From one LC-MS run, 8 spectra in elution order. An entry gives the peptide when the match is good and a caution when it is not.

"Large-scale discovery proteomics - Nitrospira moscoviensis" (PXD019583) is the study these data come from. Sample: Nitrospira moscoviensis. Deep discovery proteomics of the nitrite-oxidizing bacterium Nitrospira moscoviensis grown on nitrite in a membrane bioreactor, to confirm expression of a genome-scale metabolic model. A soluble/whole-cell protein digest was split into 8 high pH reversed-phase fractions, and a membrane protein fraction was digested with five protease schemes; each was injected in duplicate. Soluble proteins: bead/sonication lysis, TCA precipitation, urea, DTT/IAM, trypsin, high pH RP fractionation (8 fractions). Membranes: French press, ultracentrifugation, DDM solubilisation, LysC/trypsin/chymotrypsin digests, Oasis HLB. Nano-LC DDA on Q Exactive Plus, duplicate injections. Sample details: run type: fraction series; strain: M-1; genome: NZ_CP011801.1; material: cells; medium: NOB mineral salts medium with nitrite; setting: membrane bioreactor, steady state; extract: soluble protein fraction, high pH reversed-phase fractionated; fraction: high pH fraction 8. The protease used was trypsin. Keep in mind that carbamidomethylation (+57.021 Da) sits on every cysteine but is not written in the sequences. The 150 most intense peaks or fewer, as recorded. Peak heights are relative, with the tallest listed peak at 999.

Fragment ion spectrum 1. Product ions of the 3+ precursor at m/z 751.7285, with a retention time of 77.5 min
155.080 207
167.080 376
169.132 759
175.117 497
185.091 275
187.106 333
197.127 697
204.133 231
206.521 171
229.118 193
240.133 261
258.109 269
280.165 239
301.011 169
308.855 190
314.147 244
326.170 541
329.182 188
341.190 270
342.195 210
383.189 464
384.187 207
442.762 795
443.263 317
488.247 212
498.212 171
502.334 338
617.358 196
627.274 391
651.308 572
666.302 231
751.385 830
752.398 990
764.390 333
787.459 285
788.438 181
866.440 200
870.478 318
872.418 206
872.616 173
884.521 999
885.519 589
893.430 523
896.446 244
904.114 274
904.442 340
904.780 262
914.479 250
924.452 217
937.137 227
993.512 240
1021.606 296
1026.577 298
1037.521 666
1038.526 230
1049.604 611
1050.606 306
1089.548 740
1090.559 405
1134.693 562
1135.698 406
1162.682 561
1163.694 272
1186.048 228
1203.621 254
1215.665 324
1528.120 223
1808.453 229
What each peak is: 383.189 internal-PGLD, 442.762 y8++, 443.263 y8++ isotope, 502.334 y4, 617.358 y5, 627.274 b5, 787.459 y7, 884.521 y8, 885.519 y8 isotope, 896.446 a8, 924.452 b8, 1037.521 b9, 1038.526 b9 isotope, 1215.665 y11
Interpretation: MMNIHPSLLPSFPGLDVQKK via the M+1 peak (confidence 90%)
Calculated mass: 2251.1857 Da

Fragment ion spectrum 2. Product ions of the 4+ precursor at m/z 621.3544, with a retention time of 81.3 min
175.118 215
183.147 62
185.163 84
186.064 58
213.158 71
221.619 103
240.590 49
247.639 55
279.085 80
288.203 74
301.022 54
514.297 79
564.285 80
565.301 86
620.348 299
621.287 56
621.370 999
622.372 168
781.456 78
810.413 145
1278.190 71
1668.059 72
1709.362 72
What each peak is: 175.118 y1, 288.203 y2, 514.297 y4, 564.285 b6, 781.456 y7
Interpretation: HAGAQVVVVDMGVKVPLPAVPEIR via the M+1 peak (confidence 60%); else another sequence or form (confidence 40%)

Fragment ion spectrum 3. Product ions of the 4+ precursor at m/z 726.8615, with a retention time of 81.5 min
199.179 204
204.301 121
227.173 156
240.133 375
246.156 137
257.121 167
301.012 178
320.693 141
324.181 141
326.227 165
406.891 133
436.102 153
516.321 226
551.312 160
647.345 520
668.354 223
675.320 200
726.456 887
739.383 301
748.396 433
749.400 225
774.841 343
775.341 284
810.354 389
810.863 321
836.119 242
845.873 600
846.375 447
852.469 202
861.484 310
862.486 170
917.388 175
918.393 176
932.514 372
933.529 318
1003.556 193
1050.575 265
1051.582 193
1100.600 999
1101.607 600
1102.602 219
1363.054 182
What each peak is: 240.133 internal-PAA, 324.181 y5++, 647.345 y5, 748.396 y6, 749.400 y6 isotope, 774.841 b16++, 775.341 b16++ isotope, 810.354 b17++, 810.863 b17++ isotope, 845.873 b18++, 846.375 b18++ isotope, 861.484 y7, 862.486 y7 isotope, 917.388 b10, 918.393 b10 isotope, 932.514 y8, 1003.556 y9, 1100.600 y10, 1101.607 y10 isotope, 1102.602 y10 2nd isotope
Interpretation: NGHGGGTAQHPGFSWGAAIPAAITPEFVR via the M+1 peak (confidence 90%)
Calculated mass: 2902.4263 Da

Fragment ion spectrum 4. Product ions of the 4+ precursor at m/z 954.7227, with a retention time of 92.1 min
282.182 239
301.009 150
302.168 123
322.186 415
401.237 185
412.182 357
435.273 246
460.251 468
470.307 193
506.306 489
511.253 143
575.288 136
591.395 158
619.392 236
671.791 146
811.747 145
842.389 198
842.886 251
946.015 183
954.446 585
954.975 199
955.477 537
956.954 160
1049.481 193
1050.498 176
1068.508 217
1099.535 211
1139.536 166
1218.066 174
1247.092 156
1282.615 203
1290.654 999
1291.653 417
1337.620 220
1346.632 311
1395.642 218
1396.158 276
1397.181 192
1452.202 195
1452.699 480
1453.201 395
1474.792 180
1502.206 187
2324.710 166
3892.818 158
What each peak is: 282.182 b3-H2O, 401.237 b4, 842.389 y16++, 842.886 y16++ isotope, 1049.481 y19++, 1218.066 y22++, 1337.620 y25-NH3++, 1395.642 y26++, 1452.202 y27++, 1452.699 y27++ isotope, 1453.201 y27++ 2nd isotope
Interpretation: VSLTPDGAAVLVQAGHTVWVEPSAGVGSGFADEDYRR via the M+2 peak (confidence 60%); else another sequence or form (confidence 40%)

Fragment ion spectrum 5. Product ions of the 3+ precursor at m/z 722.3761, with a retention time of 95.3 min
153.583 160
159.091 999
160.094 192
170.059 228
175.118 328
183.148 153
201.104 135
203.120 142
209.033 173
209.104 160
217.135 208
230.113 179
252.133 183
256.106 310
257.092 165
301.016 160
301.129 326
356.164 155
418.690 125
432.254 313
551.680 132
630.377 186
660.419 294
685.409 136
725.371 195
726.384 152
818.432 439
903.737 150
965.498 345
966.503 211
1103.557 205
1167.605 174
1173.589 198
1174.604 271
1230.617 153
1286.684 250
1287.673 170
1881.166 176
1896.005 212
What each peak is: 159.091 imm. W, 160.094 imm. W isotope, 175.118 y1, 209.104 internal-AH, 230.113 internal-TQ, 256.106 b2-H2O, 432.254 y4, 725.371 y13++, 818.432 y8, 965.498 y9, 966.503 y9 isotope, 1173.589 y11, 1286.684 y12
Interpretation: WSVTQLYLAHFAVTDVTGR via the M+1 peak (confidence 90%)
Calculated mass: 2163.1113 Da

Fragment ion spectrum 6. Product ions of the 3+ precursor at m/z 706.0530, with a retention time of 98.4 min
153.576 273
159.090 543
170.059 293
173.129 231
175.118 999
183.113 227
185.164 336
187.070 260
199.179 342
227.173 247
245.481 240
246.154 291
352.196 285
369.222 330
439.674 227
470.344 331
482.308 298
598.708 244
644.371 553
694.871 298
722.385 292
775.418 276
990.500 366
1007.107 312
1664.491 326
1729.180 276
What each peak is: 175.118 y1, 187.070 b2, 644.371 y5, 722.385 y12-H2O++, 775.418 y6, 990.500 y8
Interpretation: GEILQLKETINTMVEQLR via the M+1 peak (confidence 90%)
Calculated mass: 2114.1405 Da

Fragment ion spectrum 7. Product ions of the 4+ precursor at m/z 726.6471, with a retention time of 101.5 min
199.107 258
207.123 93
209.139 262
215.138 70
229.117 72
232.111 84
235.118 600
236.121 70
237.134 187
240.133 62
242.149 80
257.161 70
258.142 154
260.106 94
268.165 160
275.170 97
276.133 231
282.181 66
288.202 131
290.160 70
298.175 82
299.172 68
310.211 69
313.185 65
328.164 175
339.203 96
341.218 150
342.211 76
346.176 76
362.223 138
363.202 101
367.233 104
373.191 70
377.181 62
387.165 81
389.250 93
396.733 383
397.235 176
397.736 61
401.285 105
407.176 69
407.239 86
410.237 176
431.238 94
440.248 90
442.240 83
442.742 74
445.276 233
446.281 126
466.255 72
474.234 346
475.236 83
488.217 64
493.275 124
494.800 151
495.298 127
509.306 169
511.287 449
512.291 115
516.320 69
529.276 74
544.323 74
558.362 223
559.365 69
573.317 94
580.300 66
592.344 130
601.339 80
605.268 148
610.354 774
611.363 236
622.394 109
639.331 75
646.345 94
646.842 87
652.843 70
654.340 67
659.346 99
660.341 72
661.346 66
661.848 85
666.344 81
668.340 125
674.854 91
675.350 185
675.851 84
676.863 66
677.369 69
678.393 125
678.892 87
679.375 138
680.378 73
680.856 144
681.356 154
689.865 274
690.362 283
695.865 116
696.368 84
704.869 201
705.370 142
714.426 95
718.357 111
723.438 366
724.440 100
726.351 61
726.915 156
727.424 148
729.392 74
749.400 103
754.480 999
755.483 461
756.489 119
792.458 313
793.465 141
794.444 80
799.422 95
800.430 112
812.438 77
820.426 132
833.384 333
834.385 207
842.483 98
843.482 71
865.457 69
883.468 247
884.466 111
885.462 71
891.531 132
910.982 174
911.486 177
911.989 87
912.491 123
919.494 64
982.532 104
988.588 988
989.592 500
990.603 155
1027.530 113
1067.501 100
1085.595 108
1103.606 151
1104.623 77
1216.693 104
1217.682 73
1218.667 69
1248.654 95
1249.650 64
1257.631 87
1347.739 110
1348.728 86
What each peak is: 199.107 b2, 242.149 internal-VAA, 257.161 y2-H2O, 258.142 y2-NH3, 268.165 internal-PVA, 275.170 y2, 298.175 b3, 299.172 internal-GLQ, 310.211 internal-PVI, 313.185 internal-VAAA, 328.164 internal-PTF-H2O, 339.203 internal-PVAA, 346.176 internal-PTF, 367.233 internal-PVIG, 373.191 internal-VLC, 377.181 internal-TFQ, 407.176 internal-FQM, 410.237 internal-PVAAA, 431.238 internal-PHPV, 440.248 b5, 445.276 y4, 446.281 y4 isotope, 474.234 internal-PTFQ, 475.236 internal-PTFQ isotope, 488.217 internal-QMLD, 493.275 b6-H2O, 494.800 y9++, 495.298 y9++ isotope, 509.306 internal-PVAAAV, 511.287 b6, 512.291 b6 isotope, 544.323 internal-PHPVI, 558.362 y5, 559.365 y5 isotope, 592.344 b7-H2O, 601.339 internal-PHPVIG, 605.268 internal-PTFQM, 610.354 b7, 611.363 b7 isotope, 718.357 internal-PTFQML, 723.438 b8, 724.440 b8 isotope, 729.392 y13-H2O++, 754.480 y7, 755.483 y7 isotope, 756.489 y7 2nd isotope, 865.457 b9-H2O, 883.468 b9, 884.466 b9 isotope, 885.462 b9 2nd isotope, 891.531 y8, 910.982 y16++, 911.486 y16++ isotope, 911.989 y16++ 2nd isotope, 912.491 y16++ 3rd isotope, 982.532 b10, 988.588 y9, 989.592 y9 isotope, 990.603 y9 2nd isotope, 1085.595 y10-H2O, 1103.606 y10, 1216.693 y11, 1248.654 b24-H2O++, 1347.739 y12
Interpretation: TPVAAAVLCVVPTFQMLDPHPVIGLQK via the M+2 peak (confidence 99%)
Calculated mass: 2900.5656 Da

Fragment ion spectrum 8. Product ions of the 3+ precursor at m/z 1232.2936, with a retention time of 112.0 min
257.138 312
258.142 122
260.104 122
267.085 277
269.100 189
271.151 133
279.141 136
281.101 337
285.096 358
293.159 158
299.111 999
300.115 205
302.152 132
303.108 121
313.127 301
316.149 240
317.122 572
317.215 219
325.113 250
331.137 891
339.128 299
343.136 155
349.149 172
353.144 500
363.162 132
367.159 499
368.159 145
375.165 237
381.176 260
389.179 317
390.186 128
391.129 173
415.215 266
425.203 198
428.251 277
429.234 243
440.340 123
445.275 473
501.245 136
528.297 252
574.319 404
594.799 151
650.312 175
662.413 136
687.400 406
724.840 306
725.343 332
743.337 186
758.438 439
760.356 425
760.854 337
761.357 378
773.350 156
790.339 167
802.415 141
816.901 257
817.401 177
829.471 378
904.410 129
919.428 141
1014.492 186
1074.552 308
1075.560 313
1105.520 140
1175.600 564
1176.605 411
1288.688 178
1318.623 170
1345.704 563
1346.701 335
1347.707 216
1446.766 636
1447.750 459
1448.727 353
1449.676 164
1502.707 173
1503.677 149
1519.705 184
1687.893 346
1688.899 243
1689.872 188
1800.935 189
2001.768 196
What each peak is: 260.104 internal-MGA, 302.152 internal-LMG, 316.149 internal-SLD, 317.215 y3, 375.165 internal-VSGM, 391.129 internal-SGMD, 415.215 internal-SLDV, 428.251 y4-NH3, 429.234 b4, 445.275 y4, 528.297 b5, 574.319 y5, 687.400 y6, 758.438 y7, 829.471 y8, 1074.552 y10, 1075.560 y10 isotope, 1175.600 y11, 1176.605 y11 isotope, 1288.688 y12, 1345.704 y13, 1346.701 y13 isotope, 1347.707 y13 2nd isotope, 1446.766 y14, 1519.705 b15, 1687.893 y17, 1688.899 y17 isotope
Interpretation: ISLDVSGMDLATNMALMGAIGAITGLTNMAALEQAVK via the M+3 peak (confidence 90%)
Calculated mass: 3690.8705 Da